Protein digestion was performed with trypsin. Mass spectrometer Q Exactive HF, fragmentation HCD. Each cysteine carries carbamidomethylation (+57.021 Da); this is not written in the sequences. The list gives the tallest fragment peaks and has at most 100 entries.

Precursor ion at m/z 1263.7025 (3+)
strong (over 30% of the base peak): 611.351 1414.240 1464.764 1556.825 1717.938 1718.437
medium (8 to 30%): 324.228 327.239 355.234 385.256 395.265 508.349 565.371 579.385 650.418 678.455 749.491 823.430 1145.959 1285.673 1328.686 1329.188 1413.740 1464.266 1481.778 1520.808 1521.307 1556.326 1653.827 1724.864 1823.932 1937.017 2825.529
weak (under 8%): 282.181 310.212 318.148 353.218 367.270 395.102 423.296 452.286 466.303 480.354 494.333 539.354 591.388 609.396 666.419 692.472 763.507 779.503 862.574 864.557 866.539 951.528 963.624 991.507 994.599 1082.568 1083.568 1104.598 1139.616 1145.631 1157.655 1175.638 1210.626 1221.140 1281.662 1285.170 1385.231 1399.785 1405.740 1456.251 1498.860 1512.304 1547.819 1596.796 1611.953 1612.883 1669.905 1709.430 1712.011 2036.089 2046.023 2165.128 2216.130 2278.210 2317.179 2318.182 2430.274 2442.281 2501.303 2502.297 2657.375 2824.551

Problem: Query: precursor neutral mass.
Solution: By the relation M = (m/z − 1.00728) × 3, M is 3788.086 Da.

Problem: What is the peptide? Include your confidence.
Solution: ALAVPLLALTGLSQYLEVLVAGDSIAQMKPDPEPLR
Estimated confidence: 99%

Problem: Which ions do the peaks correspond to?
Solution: 310.21: internal VPL | 324.23: internal PLL | 327.24: a4 | 355.23: b4 | 385.26: y3 | 395.27: internal PLLA | 423.30: internal VPLL | 452.29: b5 | 508.35: internal PLLAL | 565.37: b6 | 609.40: internal PLLALT | 611.35: y5 | 678.46: b7 | 749.49: b8 | 823.43: y7 | 862.57: b9 | 951.53: y8 | 963.62: b10 | 1082.57: y9 | 1083.57: y9 M+1 | 1139.62: y21++ | 1210.63: y10 | 1221.14: y22++ | 1281.66: y11 | 1285.17: y23++ | 1285.67: y23++ M+1 | 1328.69: y24++ | 1329.19: y24++ M+1 | 1385.23: y25++ | 1413.74: y26++ | 1414.24: y26++ M+1 | 1464.27: y27++ | 1464.76: y13-NH3 | 1481.78: y13 | 1512.30: y28-NH3++ | 1520.81: y28++ | 1521.31: y28++ M+1 | 1547.82: y29-NH3++ | 1556.33: y29++ | 1556.83: y29++ M+1 | 1596.80: y14 | 1653.83: y15 | 1709.43: y32-NH3++ | 1717.94: y32++ | 1718.44: y32++ M+1 | 1724.86: y16 | 1823.93: y17 | 1937.02: y18 | 2036.09: y19 | 2165.13: y20 | 2278.21: y21